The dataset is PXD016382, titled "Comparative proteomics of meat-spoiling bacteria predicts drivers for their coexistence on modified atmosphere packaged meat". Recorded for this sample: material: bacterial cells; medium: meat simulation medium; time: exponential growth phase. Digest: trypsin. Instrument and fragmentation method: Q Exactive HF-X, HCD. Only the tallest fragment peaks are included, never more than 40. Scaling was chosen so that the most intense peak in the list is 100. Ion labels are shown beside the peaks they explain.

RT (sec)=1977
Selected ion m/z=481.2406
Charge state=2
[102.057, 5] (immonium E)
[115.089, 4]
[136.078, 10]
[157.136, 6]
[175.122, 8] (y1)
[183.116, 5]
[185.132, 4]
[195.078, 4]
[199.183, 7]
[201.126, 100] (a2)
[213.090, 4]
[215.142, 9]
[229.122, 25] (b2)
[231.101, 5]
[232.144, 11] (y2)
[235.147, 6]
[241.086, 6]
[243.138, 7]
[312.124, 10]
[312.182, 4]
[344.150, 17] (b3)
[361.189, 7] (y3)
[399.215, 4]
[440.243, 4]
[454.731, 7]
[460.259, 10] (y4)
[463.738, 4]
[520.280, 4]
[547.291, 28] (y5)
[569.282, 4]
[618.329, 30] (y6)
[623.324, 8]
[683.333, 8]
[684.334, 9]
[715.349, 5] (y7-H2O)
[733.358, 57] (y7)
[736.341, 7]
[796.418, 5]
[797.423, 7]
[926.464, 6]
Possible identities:
1) DLDASVEGR: firm
Modified residues: none; Formula: C38H64N12O17; Cleavages seen: 7 of 8; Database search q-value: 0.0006; Protein match: Hypoxanthine phosphoribosyltransferase (hpt, A0A1D2L0M0); Stretches of unproven order: D1-L2